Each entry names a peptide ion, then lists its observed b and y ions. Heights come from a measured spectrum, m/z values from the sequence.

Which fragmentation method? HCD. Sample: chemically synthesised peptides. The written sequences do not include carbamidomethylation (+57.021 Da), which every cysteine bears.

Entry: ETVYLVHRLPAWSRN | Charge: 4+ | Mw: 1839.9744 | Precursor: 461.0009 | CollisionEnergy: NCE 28
133.061 (18) [y1]
281.640 (2) [y4^2+]
330.166 (6) [b3]
365.685 (4) [y6^2+]
376.194 (12) [y3]
379.541 (9) [y9^3+]
412.563 (14) [y10^3+]
450.258 (26) [y11^3+]
500.278 (12) [y8^2+]
504.613 (100) [y12^3+]
537.635 (36) [y13^3+]
562.273 (9) [y4]
568.807 (58) [y9^2+]
571.318 (7) [y14^3+]
618.341 (65) [y10^2+]
633.310 (5) [y5]
674.883 (37) [y11^2+]
730.363 (7) [y6]
756.415 (18) [y12^2+]

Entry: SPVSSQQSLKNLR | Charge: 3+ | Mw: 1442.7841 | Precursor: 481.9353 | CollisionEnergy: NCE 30
175.119 (4) [y1]
185.092 (20) [b2]
265.674 (1) [y4^2+]
284.160 (5) [b3]
288.203 (2) [y2]
365.732 (1) [y6^2+]
371.193 (1) [b4]
402.246 (7) [y3]
429.761 (3) [y7^2+]
493.791 (5) [y8^2+]
530.341 (8) [y4]
537.307 (23) [y9^2+]
580.823 (100) [y10^2+]
630.357 (55) [y11^2+]
635.344 (2) [b12^2+]
643.425 (6) [y5]
678.883 (5) [y12^2+]
730.457 (15) [y6]
858.516 (11) [y7]
986.574 (2) [y8]
1073.606 (2) [y9]
1160.638 (1) [y10]

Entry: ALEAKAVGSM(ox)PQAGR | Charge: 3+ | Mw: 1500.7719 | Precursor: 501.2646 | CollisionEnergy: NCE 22
185.128 (26) [b2]
232.140 (1) [y2]
264.648 (40) [y5^2+]
303.178 (7) [y3]
314.171 (5) [b3]
338.166 (7) [y6^2+]
381.682 (2) [y7^2+]
385.208 (1) [b4]
410.193 (5) [y8^2+]
414.235 (4) [b9^2+]
431.236 (3) [y4]
459.727 (1) [y9^2+]
487.752 (9) [b10^2+]
528.289 (100) [y5]
559.293 (5) [y11^2+]
584.340 (2) [b6]
594.811 (23) [y12^2+]
659.333 (93) [y13^2+]
675.324 (2) [y6]
683.409 (8) [b7]
715.875 (3) [y14^2+]
740.430 (5) [b8]
762.356 (1) [y7]
819.378 (3) [y8]
827.462 (7) [b9]
974.498 (12) [b10]
989.483 (1) [y10]